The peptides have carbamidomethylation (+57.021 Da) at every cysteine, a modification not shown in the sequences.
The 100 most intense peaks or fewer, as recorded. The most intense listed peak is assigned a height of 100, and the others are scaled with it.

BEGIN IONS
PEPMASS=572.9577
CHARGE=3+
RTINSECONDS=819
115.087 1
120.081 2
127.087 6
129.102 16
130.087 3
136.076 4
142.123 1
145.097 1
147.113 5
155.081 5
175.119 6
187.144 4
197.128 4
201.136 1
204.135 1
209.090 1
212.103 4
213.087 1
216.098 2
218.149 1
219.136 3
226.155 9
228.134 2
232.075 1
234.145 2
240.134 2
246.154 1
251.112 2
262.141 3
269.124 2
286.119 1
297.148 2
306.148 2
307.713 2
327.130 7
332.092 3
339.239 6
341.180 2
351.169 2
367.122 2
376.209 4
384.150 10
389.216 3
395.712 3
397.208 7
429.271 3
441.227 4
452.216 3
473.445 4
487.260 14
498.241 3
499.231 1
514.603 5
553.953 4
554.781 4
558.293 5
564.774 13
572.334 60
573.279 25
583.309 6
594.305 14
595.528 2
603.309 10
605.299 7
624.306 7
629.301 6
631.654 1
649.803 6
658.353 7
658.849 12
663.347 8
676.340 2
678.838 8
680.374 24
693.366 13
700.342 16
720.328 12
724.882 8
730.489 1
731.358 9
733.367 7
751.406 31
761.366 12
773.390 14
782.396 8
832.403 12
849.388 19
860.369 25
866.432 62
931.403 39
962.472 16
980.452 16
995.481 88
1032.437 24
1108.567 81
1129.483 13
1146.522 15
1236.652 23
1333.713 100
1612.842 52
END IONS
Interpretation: GPNDPKLEDAYRVDK
Est. probability: 0.99
Elemental formula: C74H117N21O26
Theoretical neutral mass: 1715.8479 Da
Mass error: +2.0 ppm
Intensity explained: 50%
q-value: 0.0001
Fragment assignments:
147.113 → y1+ +K
262.141 → y2+ +D
680.374 → y5+ +YRV
751.406 → y6+ +A
376.209 → y6++
866.432 → y7+ +D
995.481 → y8+ +E
498.241 → y8++
1108.567 → y9+ +L
554.781 → y9++
1236.652 → y10+ +K
1333.713 → y11+ +P
724.882 → y12++ +D
155.081 → b2+ +GP
269.124 → b3+ +N
384.150 → b4+ +D
678.838 → b12++
129.102 → y1-H2O+
130.087 → y1-NH3+
663.347 → y5-NH3+
658.353 → y11-H2O++
658.849 → y11-NH3++
773.390 → y13-NH3++
251.112 → b3-H2O+
367.122 → b4-NH3+
127.087 → a2+
212.103 → int(PN)
213.087 → int(DP)
226.155 → int(PK)
327.130 → int(PND)
339.239 → int(PKL)
341.180 → int(DPK)
583.309 → int(PKLED)
136.076 → Imm-Y

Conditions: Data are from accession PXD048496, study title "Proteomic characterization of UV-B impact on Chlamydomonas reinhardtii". Material from Chlamydomonas reinhardtii was analysed. Sample details: material: cells, membrane-enriched pellet; treatment: control (UV-B blocked); time: 16 h; medium: High Salt Medium. The protease here was trypsin. The peptides were measured on Q Exactive HF.